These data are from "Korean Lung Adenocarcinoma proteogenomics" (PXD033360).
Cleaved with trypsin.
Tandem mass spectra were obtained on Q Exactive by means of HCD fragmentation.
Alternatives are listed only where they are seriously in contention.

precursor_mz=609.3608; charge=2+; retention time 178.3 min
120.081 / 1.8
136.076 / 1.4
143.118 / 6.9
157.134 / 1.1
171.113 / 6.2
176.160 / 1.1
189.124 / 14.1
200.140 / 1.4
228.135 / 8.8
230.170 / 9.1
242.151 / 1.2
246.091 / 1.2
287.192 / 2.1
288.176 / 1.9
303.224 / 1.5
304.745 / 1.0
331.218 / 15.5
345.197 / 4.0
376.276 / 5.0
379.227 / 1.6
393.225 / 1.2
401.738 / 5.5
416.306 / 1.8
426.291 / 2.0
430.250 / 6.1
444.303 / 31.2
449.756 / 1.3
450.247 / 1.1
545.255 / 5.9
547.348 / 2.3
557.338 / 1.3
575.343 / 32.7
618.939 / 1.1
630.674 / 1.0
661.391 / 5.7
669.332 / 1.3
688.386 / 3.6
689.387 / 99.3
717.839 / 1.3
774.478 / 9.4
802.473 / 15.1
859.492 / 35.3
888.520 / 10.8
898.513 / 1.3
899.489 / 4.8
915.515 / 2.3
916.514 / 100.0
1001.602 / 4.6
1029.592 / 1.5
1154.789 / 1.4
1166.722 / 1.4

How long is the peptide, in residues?
10 residues in total.

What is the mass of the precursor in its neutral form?
The value is 1216.707 Da, the product of (m/z − 1.00728) and 2.

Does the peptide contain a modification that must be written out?
Yes, the peptide bears a TMT 6/10/11-plex tag on the N-terminus.

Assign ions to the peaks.
189.12 is y2; 331.22 is b1; 444.30 is b2; 575.34 is b3; 689.39 is b4; 802.47 is b5; 859.49 is b6; 916.51 is b7; 1029.59 is b8; 171.11 is y2-H2O; 426.29 is b2-H2O; 557.34 is b3-H2O; 899.49 is b7-NH3; 303.22 is a1; 416.31 is a2; 547.35 is a3; 661.39 is a4; 774.48 is a5; 888.52 is a7; 1001.60 is a8; 200.14 is internal-NL-CO; 228.14 is internal-NL; 242.15 is internal-GLA; 246.09 is internal-MN; 230.17 is intact tag

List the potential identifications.
[+229.1629]-TLMNLGGLAV
Confidence: 0.99
Other contenders: -

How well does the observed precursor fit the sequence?
Expected m/z 609.3599; deviation +1.5 ppm.

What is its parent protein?
Transgelin-2 (TAGLN2, P37802), residues 128 to 137.

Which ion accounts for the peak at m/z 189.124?
At m/z 189.124 the ion is y2, which denotes the last 2 residues (AV), charge 1+.